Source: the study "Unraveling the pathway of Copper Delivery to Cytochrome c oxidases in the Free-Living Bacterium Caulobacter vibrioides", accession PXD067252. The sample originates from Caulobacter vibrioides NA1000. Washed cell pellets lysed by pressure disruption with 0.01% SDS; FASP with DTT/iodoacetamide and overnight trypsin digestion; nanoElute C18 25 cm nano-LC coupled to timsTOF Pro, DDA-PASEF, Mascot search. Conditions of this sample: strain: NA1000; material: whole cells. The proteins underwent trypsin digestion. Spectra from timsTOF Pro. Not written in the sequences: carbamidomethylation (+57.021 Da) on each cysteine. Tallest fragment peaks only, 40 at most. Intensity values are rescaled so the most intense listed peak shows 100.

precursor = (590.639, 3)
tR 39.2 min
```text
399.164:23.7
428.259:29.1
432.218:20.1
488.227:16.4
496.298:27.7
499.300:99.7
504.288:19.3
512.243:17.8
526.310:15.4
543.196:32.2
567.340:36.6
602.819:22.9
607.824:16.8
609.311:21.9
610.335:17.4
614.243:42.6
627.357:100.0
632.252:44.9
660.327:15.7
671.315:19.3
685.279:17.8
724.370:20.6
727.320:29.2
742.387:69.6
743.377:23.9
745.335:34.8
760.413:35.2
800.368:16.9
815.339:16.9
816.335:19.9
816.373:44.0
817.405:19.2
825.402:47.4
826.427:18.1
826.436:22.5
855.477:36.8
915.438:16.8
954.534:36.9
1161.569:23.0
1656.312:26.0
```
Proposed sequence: TGETGDAIAVLDQAGT(-18.01)LR - very low
Assignments: 428.259: y(4), 499.300: y(5), 504.288: y(10)-H2O 2+, 543.196: b(6)-H2O, 610.335: y(6)-NH3, 614.243: b(7)-H2O, 627.357: y(6), 632.252: b(7), 724.370: y(7)-H2O, 727.320: b(8)-H2O, 742.387: y(7), 745.335: b(8), 816.373: b(9), 826.427: y(17)-NH3 2+, 855.477: y(8), 915.438: b(10), 954.534: y(9)